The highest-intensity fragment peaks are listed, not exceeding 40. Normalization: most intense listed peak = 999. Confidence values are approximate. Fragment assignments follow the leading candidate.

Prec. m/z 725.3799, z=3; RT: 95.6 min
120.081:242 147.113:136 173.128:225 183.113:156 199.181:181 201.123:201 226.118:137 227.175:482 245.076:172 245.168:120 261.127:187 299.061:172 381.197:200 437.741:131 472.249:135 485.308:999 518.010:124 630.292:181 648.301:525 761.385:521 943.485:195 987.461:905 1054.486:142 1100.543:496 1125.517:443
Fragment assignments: [(485.308, "y4"), (987.461, "y8"), (648.301, "b7"), (761.385, "b8"), (1100.543, "y9"), (227.175, "int(II)"), (173.128, "int(IS-CO)"), (201.123, "int(IS)"), (943.485, "b10-H2O"), (261.127, "b2"), (630.292, "b7-H2O"), (199.181, "int(II-CO)"), (245.076, "int(DE)"), (183.113, "int(IS-H2O)"), (226.118, "int(PQ)"), (147.113, "y1")]
Best candidate: M[Oxidation]ITSAAGIISLLDEEEPQLK (prob. 90%)
PTMs: oxidation on M1
Precursor error: -0.4 ppm
Intensity explained: 77%
Cleavages seen: 7 of 19
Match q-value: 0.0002
From protein: 26S proteasome non-ATPase regulatory subunit 1 (Psmd1, Q3TXS7)
Organism: Mus musculus
Neutral mass: 2173.118 Da

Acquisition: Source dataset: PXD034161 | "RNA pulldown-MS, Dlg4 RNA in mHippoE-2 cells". The biological source of the sample is Mus musculus. The sample: strain: mHippoE-2; material: hippocampal cell line lysate; extract: RNA pulldown, streptavidin-agarose, biotin elution. Cleavage enzyme: trypsin. Instrument: Q Exactive HF.